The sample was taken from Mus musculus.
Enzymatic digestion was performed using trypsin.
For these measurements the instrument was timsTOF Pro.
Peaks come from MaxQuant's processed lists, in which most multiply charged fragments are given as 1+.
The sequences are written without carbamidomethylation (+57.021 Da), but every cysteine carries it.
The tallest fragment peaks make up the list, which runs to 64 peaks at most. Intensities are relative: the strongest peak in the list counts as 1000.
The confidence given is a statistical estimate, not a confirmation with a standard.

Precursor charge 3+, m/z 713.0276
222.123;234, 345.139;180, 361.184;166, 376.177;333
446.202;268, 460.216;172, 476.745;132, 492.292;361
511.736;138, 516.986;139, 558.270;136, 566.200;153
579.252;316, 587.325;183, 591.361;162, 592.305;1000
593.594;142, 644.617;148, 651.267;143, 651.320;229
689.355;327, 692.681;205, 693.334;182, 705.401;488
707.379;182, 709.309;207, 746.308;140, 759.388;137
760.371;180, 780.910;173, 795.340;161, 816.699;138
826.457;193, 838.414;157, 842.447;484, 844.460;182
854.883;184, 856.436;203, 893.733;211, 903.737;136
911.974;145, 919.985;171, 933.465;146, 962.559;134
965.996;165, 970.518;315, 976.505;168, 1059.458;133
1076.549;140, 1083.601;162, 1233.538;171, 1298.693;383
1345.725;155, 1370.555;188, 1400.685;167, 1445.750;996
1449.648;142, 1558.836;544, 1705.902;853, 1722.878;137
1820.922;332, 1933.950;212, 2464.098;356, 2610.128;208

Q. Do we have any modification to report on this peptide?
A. No.

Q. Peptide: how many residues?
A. A total of 18 residues.

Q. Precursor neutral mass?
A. It is 2136.061 Da, since (m/z − 1.00728) × 3 gives that value.

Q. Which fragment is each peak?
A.
592.31 y5
705.40 y6 +L
842.45 y7 +H
970.52 y8 +Q
1083.60 y9 +L
1298.69 y11 +SQ
1445.75 y12 +F
1558.84 y13 +L
1705.90 y14 +F
1820.92 y15 +D
579.25 b5
476.75 y8-H2O 2+
844.46 y14-H2O 2+
966.00 y16-H2O 2+
446.20 internal PFSN
492.29 internal LQHL

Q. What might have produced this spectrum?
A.
1. TSQDFLFSQLQHLPFSNK (confident)